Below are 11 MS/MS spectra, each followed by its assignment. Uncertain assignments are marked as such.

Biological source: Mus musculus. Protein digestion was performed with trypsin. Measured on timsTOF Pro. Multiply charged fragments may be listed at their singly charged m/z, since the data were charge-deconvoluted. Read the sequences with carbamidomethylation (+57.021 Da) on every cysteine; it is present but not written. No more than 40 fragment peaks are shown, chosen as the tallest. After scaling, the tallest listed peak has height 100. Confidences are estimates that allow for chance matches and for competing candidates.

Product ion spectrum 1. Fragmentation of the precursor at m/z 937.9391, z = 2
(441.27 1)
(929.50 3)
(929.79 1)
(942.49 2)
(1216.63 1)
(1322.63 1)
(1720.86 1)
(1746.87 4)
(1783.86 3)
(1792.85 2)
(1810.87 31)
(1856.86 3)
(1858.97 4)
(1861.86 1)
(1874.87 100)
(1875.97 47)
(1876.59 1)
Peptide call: M[+15.9949]M[+15.9949]LDHCLELQLFHR (confidence 0.60) / other (confidence 0.40)
Marked peaks: 1874.87: precursor

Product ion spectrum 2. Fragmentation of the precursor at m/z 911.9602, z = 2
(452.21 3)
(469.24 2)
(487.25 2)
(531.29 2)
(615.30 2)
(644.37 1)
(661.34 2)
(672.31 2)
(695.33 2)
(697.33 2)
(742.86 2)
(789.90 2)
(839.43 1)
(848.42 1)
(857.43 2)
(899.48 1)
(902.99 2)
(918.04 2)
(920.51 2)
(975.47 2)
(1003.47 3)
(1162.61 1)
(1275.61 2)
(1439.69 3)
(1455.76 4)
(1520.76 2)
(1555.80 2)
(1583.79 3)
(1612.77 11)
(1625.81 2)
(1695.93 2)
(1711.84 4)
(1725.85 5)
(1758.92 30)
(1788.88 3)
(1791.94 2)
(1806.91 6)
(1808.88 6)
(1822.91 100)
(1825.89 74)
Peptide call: STLM[+15.9949]GHM[+15.9949]LYLLGNVNK (confidence 0.60) / other (confidence 0.40)
Marked peaks: 1822.91: precursor | 452.21: b8^2 | 531.29: y5 | 920.51: y8 | 644.37: y6

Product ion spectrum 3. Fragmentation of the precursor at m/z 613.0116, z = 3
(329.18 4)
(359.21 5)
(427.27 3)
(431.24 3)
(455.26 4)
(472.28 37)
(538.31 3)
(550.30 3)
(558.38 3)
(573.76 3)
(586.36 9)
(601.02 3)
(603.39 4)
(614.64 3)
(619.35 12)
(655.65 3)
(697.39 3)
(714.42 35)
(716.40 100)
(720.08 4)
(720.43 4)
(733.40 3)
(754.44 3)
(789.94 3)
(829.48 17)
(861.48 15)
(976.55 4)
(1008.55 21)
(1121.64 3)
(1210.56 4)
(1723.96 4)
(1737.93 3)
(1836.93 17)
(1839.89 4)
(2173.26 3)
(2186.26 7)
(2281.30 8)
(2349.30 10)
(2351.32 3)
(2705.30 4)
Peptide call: KSGISLQFFLPFPIDK (confidence 0.90)
Calculated monoisotopic mass: 1836.0186 Da
Cleavages seen: 7 of 15
Source protein: X-ray repair cross-complementing protein 5 (Xrcc5, P27641)
Position in protein: 156-171
Residues the ladder does not order: K1-L6, P13-K16
Marked peaks: 716.40: y6 | 472.28: y4 | 714.42: b7 | 1008.55: b9 | 829.48: y7 | 861.48: b8 | 619.35: y5 | 586.36: b6 | 976.55: y8 | 329.18: internal SLQ | 455.26: b5-H2O | 431.24: b8^2 | 697.39: b7-NH3 | 1121.64: b10

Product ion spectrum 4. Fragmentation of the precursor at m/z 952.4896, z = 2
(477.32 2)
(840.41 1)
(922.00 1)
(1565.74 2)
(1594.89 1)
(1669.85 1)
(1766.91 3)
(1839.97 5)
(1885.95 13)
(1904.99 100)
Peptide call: HPFLVGLHYSFQTTEK (confidence 0.60) / other (confidence 0.40)
Marked peaks: 1766.91: y15 | 840.41: y7 | 1669.85: y14

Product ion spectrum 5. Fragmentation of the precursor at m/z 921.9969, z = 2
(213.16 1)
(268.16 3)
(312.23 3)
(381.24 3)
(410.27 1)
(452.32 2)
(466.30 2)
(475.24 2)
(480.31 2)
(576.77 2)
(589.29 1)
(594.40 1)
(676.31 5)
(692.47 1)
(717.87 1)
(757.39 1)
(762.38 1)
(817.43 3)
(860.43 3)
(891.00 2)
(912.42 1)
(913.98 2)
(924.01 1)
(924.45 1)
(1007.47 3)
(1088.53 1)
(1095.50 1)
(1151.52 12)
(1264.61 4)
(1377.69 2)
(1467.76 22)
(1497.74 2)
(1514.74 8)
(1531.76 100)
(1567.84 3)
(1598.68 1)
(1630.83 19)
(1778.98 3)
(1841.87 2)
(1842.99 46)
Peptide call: LVVPGLLGSM[+15.9949]ALSNHYR (confidence 0.99)
Calculated monoisotopic mass: 1841.9822 Da
Cleavages seen: 11 of 16
Source protein: F-box only protein 3 (Fbxo3, Q9DC63)
Position in protein: 154-170
Residues the ladder does not order: L1-V2, G8-S9, A11-L12, H15-R17
Marked peaks: 1531.76: y14 | 1842.99: precursor | 1467.76: y14-CH4SO | 1630.83: y15 | 1151.52: y10 | 1514.74: y14-NH3 | 676.31: y5 | 1264.61: y11 | 268.16: internal PGL | 860.43: y7 | 312.23: b3 | 1007.47: y8 | 1377.69: y12 | 466.30: b5 | 475.24: y3 | 692.47: b7 | 589.29: y4 | 757.39: y14-H2O^2 | 717.87: y13^2 | 213.16: b2

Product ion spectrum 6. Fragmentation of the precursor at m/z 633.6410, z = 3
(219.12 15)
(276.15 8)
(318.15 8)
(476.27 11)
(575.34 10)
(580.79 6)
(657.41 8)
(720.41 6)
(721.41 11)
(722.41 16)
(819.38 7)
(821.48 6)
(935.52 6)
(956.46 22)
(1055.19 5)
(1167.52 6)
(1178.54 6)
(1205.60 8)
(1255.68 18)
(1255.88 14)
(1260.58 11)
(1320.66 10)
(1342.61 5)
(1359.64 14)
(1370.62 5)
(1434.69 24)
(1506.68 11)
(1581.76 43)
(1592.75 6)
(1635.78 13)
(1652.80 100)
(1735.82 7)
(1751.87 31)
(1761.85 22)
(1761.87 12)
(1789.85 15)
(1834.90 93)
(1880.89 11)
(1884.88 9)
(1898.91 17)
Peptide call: M[+15.9949]VAFNNHIDHEVTVEK (confidence 0.99)
Calculated monoisotopic mass: 1897.8992 Da
Cleavages seen: 9 of 15
Source protein: Midasin (Mdn1, A2ANY6)
Position in protein: 1915-1930
Residues the ladder does not order: N6-I8, D9-E11, T13-V14, E15-K16
Marked peaks: 1652.80: y14 | 1581.76: y13 | 1751.87: y15 | 1434.69: y12 | 956.46: y8 | 1898.91: precursor | 219.12: a2 | 1359.64: b12-CH4SO | 1635.78: y14-NH3 | 1506.68: b13-H2O | 476.27: y4 | 1320.66: y11 | 575.34: y5 | 318.15: b3 | 276.15: y2

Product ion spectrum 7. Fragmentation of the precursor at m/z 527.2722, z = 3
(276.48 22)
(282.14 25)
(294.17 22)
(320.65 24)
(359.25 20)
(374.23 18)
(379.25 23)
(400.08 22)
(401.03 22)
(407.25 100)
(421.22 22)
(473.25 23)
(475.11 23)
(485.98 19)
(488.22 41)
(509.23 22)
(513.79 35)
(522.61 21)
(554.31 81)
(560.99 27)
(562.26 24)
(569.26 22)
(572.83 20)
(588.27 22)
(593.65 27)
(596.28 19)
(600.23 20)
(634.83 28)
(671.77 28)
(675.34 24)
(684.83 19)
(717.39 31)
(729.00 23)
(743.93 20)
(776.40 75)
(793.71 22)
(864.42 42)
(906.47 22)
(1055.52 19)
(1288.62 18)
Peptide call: RHIFYSTIDWNK (confidence 0.99)
Calculated monoisotopic mass: 1578.7943 Da
Cleavages seen: 7 of 11
Source protein: Ribosomal protein S6 kinase alpha-1 (Rps6ka1, P18653)
Position in protein: 306-317
Residues the ladder does not order: R1-H2, D9-K12
Marked peaks: 407.25: b3 | 554.31: b4 | 776.40: y6 | 717.39: b5 | 562.26: y4 | 675.34: y5 | 379.25: a3 | 294.17: b2

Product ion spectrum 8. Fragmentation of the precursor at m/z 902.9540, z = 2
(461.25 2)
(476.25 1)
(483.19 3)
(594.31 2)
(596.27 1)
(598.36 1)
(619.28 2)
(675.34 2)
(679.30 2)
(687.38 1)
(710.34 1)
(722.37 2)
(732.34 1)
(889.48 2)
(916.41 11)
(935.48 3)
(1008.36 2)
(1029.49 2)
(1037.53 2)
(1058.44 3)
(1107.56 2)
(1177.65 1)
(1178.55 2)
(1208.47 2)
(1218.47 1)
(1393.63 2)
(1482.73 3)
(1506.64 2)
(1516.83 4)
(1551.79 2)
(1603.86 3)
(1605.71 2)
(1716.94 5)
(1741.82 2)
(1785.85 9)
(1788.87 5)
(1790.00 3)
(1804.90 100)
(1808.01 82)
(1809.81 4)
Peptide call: FSALQQTLPAENTDNR (confidence 0.90)
Calculated monoisotopic mass: 1803.8751 Da
Cleavages seen: 4 of 15
Source protein: Eukaryotic translation initiation factor 4 gamma 1 (Eif4g1, Q6NZJ6)
Position in protein: 1125-1140
Residues the ladder does not order: F1-Q6, P9-E11, N12-R16
Marked peaks: 916.41: y8 | 1482.73: y13-NH3 | 675.34: b6 | 1029.49: y9 | 889.48: b8 | 619.28: y5

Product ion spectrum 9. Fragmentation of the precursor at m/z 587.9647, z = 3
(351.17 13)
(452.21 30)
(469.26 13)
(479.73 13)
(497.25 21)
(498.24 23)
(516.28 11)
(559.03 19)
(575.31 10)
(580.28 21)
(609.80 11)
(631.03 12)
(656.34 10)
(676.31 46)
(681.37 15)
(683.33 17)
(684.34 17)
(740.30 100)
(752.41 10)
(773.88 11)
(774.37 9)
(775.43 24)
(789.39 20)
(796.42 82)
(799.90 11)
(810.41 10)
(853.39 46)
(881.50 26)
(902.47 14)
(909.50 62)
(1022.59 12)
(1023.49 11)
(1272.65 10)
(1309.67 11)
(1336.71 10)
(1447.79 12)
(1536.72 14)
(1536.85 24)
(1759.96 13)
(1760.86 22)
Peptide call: VM[+15.9949]LHWLLLCQTGM[+15.9949]K (confidence 0.99)
Calculated monoisotopic mass: 1760.8776 Da
Cleavages seen: 8 of 13
Source protein: Complex I assembly factor TMEM126B, mitochondrial (Tmem126b, Q9D1R1)
Position in protein: 182-195
Residues the ladder does not order: V1-H4, G12-K14
Marked peaks: 740.30: y6 | 796.42: b6 | 909.50: b7 | 676.31: y6-CH4SO | 853.39: y7 | 452.21: y4 | 881.50: a7 | 497.25: b4 | 580.28: y5 | 789.39: y7-CH4SO | 683.33: b5 | 902.47: y8-CH4SO | 469.26: a4 | 351.17: y3 | 1022.59: b8 | 516.28: y5-CH4SO

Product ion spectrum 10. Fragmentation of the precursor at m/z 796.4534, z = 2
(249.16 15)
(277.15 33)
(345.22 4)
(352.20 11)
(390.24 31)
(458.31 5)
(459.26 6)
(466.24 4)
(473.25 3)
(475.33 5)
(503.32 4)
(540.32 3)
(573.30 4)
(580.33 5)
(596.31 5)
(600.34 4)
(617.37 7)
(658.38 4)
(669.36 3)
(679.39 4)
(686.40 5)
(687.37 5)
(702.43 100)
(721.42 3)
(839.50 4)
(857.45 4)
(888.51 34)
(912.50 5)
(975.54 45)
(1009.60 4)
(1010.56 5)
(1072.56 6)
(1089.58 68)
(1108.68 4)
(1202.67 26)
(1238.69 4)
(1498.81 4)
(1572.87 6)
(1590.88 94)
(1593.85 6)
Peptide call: IYLINSWPFLLGR (confidence 0.99)
Calculated monoisotopic mass: 1590.8922 Da
Cleavages seen: 7 of 12
Source protein: Folliculin (Flcn, Q8QZS3)
Position in protein: 180-192
Residues the ladder does not order: I1-Y2, P8-F9, L10-R13
Marked peaks: 702.43: y6 | 1089.58: y9 | 975.54: y8 | 888.51: y7 | 277.15: b2 | 390.24: b3 | 1202.67: y10 | 249.16: a2 | 617.37: b5 | 1072.56: y9-NH3 | 687.37: b6-NH3 | 458.31: y4 | 475.33: a4 | 600.34: b5-NH3 | 503.32: b4 | 658.38: y11^2

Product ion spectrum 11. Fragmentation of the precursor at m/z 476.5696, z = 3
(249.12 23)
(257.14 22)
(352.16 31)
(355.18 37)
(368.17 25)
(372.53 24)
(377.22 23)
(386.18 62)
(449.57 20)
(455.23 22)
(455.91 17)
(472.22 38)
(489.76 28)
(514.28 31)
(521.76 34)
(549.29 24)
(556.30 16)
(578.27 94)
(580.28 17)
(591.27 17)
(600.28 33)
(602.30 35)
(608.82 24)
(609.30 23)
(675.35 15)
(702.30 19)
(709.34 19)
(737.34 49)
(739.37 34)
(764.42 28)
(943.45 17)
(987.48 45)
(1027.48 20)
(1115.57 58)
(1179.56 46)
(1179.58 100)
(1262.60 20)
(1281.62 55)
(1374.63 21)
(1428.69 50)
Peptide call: FTHVDHIHFM[+15.9949]K (confidence 0.99)
Calculated monoisotopic mass: 1426.6816 Da
Cleavages seen: 7 of 10
Residues the ladder does not order: F1-T2, F9-K11
Marked peaks: 1179.58: y9 | 578.27: y4 | 386.18: b3 | 1115.57: y9-CH4SO | 737.34: b6 | 987.48: b8 | 472.22: y7^2 | 521.76: y8^2 | 600.28: b5 | 514.28: y4-CH4SO | 352.16: internal HVD | 489.76: y8-CH4SO^2 | 764.42: y6-CH4SO | 368.17: b3-H2O | 377.22: y3-CH4SO | 249.12: b2 | 455.23: precursor-CH4SO^3 | 1262.60: y10-H2O | 709.34: a6 | 943.45: y7